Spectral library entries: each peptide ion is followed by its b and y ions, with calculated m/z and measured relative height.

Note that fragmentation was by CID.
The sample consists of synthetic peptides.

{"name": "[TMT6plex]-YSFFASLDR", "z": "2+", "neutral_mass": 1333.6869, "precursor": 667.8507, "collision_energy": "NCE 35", "peaks": [[290.146,2,"y2"],[393.234,22,"b1"],[403.230,2,"y3"],[480.266,16,"b2"],[490.262,6,"y4"],[561.299,9,"y5"],[627.334,27,"b3"],[708.367,15,"y6"],[774.402,41,"b4"],[845.440,42,"b5"],[855.436,17,"y7"],[932.472,32,"b6"],[942.468,51,"y8"],[1045.556,9,"b7"],[1160.583,100,"b8"]]}

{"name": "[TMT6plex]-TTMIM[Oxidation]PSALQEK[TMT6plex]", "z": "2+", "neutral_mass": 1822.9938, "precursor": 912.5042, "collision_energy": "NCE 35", "peaks": [[331.218,6,"b1"],[376.276,16,"y1"],[432.266,12,"b2"],[501.295,1,"y7²⁺"],[505.318,11,"y2"],[563.306,35,"b3"],[633.377,14,"y3"],[676.390,58,"b4"],[746.461,12,"y4"],[747.399,3,"y11²⁺"],[817.498,9,"y5"],[823.426,36,"b5"],[904.530,2,"y6"],[1001.583,100,"y7"],[1007.510,2,"b7"],[1078.547,4,"b8"],[1148.618,19,"y8"],[1191.631,5,"b9"],[1261.702,9,"y9"],[1319.690,4,"b10"],[1392.743,5,"y10"],[1448.733,7,"b11"],[1493.791,5,"y11"]]}

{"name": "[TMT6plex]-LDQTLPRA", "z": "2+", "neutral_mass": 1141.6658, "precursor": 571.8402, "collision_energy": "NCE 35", "peaks": [[343.254,18,"b1"],[456.293,6,"y4"],[458.281,100,"b2"],[527.316,22,"b7²⁺"],[557.341,13,"y5"],[586.340,5,"b3"],[685.399,85,"y6"],[687.387,21,"b4"],[800.472,60,"b5"],[897.524,1,"b6"]]}

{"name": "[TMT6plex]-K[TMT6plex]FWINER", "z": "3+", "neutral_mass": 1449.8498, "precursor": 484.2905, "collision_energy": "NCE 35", "peaks": [[175.119,25,"y1"],[294.218,16,"b1²⁺"],[304.162,2,"y2"],[367.752,20,"b2²⁺"],[418.204,6,"y3"],[460.792,57,"b3²⁺"],[517.334,27,"b4²⁺"],[531.289,10,"y4"],[574.355,41,"b5²⁺"],[587.428,2,"b1"],[638.876,100,"b6²⁺"],[717.368,8,"y5"],[864.436,10,"y6"]]}

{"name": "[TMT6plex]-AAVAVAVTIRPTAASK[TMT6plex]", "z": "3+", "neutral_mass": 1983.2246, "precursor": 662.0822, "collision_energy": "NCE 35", "peaks": [[301.207,22,"b1"],[353.718,3,"y5²⁺"],[372.244,28,"b2"],[376.276,13,"y1"],[402.245,4,"y6²⁺"],[463.308,14,"y2"],[471.313,36,"b3"],[480.295,6,"y7²⁺"],[534.345,13,"y3"],[536.837,7,"y8²⁺"],[542.350,39,"b4"],[587.361,10,"y9²⁺"],[591.382,68,"b10²⁺"],[605.382,13,"y4"],[636.896,9,"y10²⁺"],[639.908,4,"b11²⁺"],[641.418,43,"b5"],[672.414,12,"y11²⁺"],[690.432,3,"b12²⁺"],[706.430,6,"y5"],[712.456,43,"b6"],[721.948,33,"y12²⁺"],[725.951,4,"b13²⁺"],[757.467,80,"y13²⁺"],[761.469,6,"b14²⁺"],[803.482,100,"y6"],[804.985,43,"b15²⁺"],[807.001,58,"y14²⁺"],[811.524,22,"b7"],[842.520,81,"y15²⁺"],[912.572,14,"b8"],[959.584,1,"y7"],[1025.656,3,"b9"],[1072.668,1,"y8"],[1173.715,4,"y9"],[1181.757,3,"b10"],[1272.784,1,"y10"],[1343.821,4,"y11"],[1442.889,1,"y12"]]}

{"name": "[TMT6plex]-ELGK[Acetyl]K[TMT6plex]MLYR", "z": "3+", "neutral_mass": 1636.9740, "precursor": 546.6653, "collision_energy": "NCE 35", "peaks": [[175.119,12,"y1"],[338.182,4,"y2"],[350.216,3,"b4²⁺"],[359.213,13,"b1"],[451.266,6,"y3"],[470.286,4,"y5²⁺"],[472.297,7,"b2"],[529.318,77,"b3"],[555.339,2,"y6²⁺"],[582.307,6,"y4"],[583.849,14,"y7²⁺"],[594.365,68,"b6²⁺"],[640.392,41,"y8²⁺"],[650.907,100,"b7²⁺"],[699.424,3,"b4"],[732.438,66,"b8²⁺"]]}

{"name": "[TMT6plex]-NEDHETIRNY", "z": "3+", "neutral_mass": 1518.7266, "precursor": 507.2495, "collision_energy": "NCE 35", "peaks": [[182.081,4,"y1"],[296.124,2,"y2"],[333.682,1,"y5²⁺"],[344.213,4,"b1"],[363.174,100,"b4²⁺"],[398.203,5,"y6²⁺"],[427.696,91,"b5²⁺"],[452.225,14,"y3"],[466.733,58,"y7²⁺"],[473.256,50,"b2"],[478.220,17,"b6²⁺"],[524.246,35,"y8²⁺"],[534.762,3,"b7²⁺"],[565.309,24,"y4"],[588.283,83,"b3"],[612.812,8,"b8²⁺"],[666.357,97,"y5"],[669.834,13,"b9²⁺"],[725.342,12,"b4"],[795.400,60,"y6"],[854.384,1,"b5"]]}

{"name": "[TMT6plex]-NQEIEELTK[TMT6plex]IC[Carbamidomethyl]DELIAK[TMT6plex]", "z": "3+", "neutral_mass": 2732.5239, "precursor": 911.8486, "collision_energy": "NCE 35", "peaks": [[344.213,7,"b1"],[376.276,31,"y1"],[401.765,2,"y5²⁺"],[447.313,23,"y2"],[459.279,2,"y6²⁺"],[472.272,8,"b2"],[539.294,4,"y7²⁺"],[560.397,14,"y3"],[595.836,2,"y8²⁺"],[601.314,20,"b3"],[673.481,20,"y4"],[714.398,10,"b4"],[772.440,36,"b9²⁺"],[774.465,5,"y9²⁺"],[802.524,55,"y5"],[824.989,7,"y10²⁺"],[828.982,37,"b10²⁺"],[843.441,16,"b5"],[881.531,38,"y11²⁺"],[917.551,7,"y6"],[946.052,14,"y12²⁺"],[966.511,100,"b12²⁺"],[972.484,14,"b6"],[1010.574,13,"y13²⁺"],[1031.032,25,"b13²⁺"],[1067.116,16,"y14²⁺"],[1077.581,26,"y7"],[1085.568,11,"b7"],[1087.574,41,"b14²⁺"],[1131.637,12,"y15²⁺"],[1144.116,41,"b15²⁺"],[1179.635,30,"b16²⁺"],[1186.615,12,"b8"],[1190.665,18,"y8"],[1195.666,10,"y16²⁺"],[1543.873,2,"b9"],[1648.971,5,"y10"],[1656.957,2,"b10"],[1932.015,2,"b12"]]}

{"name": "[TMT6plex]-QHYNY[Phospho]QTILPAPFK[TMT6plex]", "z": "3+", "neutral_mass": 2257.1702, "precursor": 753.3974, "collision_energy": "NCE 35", "peaks": [[310.702,7,"y3²⁺"],[376.276,11,"y1"],[394.747,12,"y5²⁺"],[451.289,4,"y6²⁺"],[523.344,3,"y2"],[558.355,2,"y8²⁺"],[572.245,3,"b6²⁺"],[620.397,25,"y3"],[622.384,11,"y9²⁺"],[658.351,3,"b3"],[679.311,25,"b8²⁺"],[691.434,3,"y4"],[735.853,100,"b9²⁺"],[743.899,8,"y10²⁺"],[784.379,5,"b10²⁺"],[788.487,63,"y5"],[819.898,20,"b11²⁺"],[901.571,10,"y6"],[941.958,2,"b13²⁺"],[950.982,1,"y13²⁺"],[1014.655,1,"y7"],[1015.424,1,"b5"],[1357.614,3,"b8"],[1470.698,6,"b9"]]}

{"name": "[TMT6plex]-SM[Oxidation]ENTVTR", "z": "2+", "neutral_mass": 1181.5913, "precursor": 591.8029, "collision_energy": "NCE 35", "peaks": [[175.119,34,"y1"],[276.167,9,"y2"],[295.666,3,"y5²⁺"],[317.202,25,"b1"],[375.235,22,"y3"],[433.705,12,"y7²⁺"],[464.238,25,"b2"],[476.283,49,"y4"],[707.323,22,"b4"],[719.368,22,"y6"],[808.371,46,"b5"],[866.404,17,"y7"],[907.439,100,"b6"],[1008.487,76,"b7"]]}

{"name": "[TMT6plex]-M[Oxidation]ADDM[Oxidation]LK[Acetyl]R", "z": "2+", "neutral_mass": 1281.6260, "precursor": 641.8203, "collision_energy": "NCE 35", "peaks": [[345.224,4,"y2"],[360.689,1,"y5²⁺"],[377.206,10,"b1"],[448.243,3,"b2"],[453.721,2,"y7²⁺"],[458.309,5,"y3"],[554.764,3,"b7²⁺"],[563.270,76,"b3"],[605.344,99,"y4"],[678.297,92,"b4"],[720.371,100,"y5"],[825.332,6,"b5"],[835.398,7,"y6"],[906.435,20,"y7"],[938.416,9,"b6"],[1108.522,19,"b7"]]}

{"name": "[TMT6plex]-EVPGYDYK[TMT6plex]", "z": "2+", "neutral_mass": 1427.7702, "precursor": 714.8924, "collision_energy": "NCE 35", "peaks": [[359.213,50,"b1"],[376.276,6,"y1"],[458.281,53,"b2"],[486.255,2,"y6²⁺"],[535.790,3,"y7²⁺"],[539.339,76,"y2"],[555.334,2,"b3"],[612.355,2,"b4"],[654.366,7,"y3"],[775.419,3,"b5"],[817.429,3,"y4"],[874.451,5,"y5"],[890.446,57,"b6"],[971.504,100,"y6"],[1053.509,3,"b7"],[1070.572,13,"y7"]]}

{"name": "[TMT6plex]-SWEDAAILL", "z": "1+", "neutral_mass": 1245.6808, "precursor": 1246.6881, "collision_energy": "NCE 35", "peaks": [[503.282,2,"b2"],[632.324,6,"b3"],[747.351,37,"b4"],[818.388,21,"b5"],[889.425,64,"b6"],[1002.509,100,"b7"],[1115.593,74,"b8"]]}

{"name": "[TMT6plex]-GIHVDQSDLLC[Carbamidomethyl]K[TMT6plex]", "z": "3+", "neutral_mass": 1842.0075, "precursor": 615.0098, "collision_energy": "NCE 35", "peaks": [[269.171,6,"b3²⁺"],[318.705,2,"b4²⁺"],[325.199,3,"y3²⁺"],[376.276,43,"y1"],[400.276,4,"b2"],[440.248,20,"b6²⁺"],[483.764,12,"b7²⁺"],[536.306,99,"y2"],[537.335,38,"b3"],[541.277,100,"b8²⁺"],[546.800,2,"y7²⁺"],[597.819,38,"b9²⁺"],[636.403,10,"b4"],[649.390,50,"y3"],[654.361,44,"b10²⁺"],[722.377,1,"y10²⁺"],[734.377,17,"b11²⁺"],[751.430,8,"b5"],[762.474,17,"y4"],[877.501,9,"y5"],[879.489,3,"b6"],[964.534,7,"y6"],[966.521,2,"b7"],[1081.548,3,"b8"],[1092.592,2,"y7"],[1194.632,2,"b9"],[1207.619,2,"y8"],[1307.716,1,"b10"]]}